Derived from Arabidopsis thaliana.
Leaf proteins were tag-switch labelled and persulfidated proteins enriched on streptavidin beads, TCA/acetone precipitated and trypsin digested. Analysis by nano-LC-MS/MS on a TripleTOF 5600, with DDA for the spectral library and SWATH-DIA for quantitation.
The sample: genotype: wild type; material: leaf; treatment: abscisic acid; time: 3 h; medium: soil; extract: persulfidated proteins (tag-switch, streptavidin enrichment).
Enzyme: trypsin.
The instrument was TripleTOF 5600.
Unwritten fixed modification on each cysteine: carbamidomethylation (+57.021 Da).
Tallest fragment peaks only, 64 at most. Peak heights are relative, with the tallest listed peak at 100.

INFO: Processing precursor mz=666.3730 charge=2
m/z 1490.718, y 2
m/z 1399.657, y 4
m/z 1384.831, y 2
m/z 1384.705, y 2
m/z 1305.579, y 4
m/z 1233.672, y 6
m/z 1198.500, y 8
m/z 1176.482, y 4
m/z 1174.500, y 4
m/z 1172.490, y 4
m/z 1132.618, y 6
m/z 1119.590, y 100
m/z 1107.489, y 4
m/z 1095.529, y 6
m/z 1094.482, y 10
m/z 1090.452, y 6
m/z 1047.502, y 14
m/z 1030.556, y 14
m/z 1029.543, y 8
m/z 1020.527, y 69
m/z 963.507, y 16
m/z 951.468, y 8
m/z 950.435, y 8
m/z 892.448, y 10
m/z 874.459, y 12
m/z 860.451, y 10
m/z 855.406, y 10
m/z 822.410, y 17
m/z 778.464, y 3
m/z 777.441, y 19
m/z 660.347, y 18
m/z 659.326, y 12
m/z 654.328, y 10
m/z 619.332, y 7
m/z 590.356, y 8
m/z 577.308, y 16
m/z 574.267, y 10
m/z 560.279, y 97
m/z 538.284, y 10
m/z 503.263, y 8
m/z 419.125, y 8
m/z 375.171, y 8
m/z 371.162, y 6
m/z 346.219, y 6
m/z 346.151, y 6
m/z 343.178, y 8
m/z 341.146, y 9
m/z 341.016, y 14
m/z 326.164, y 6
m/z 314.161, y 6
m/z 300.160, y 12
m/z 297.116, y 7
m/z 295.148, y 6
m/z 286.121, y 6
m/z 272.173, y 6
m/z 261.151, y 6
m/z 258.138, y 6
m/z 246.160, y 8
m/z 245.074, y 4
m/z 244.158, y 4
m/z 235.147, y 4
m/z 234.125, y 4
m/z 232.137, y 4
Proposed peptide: VIVGADSLSTELK (high, 99%)
Chemical formula: C58H102N14O21
Monoisotopic mass: 1330.7344 Da
Intensity explained: 33%
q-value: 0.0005
Neutral mass: 1330.731 Da
Residues whose order the peaks leave open: V1-I2, S7-L8, S9-K13
Assigned peaks:
ion	m/z
y(5)	577.308
y(7)	777.441
y(8)	892.448
y(9)	963.507
y(10)	1020.527
y(11)	1119.590
y(8)-H2O	874.459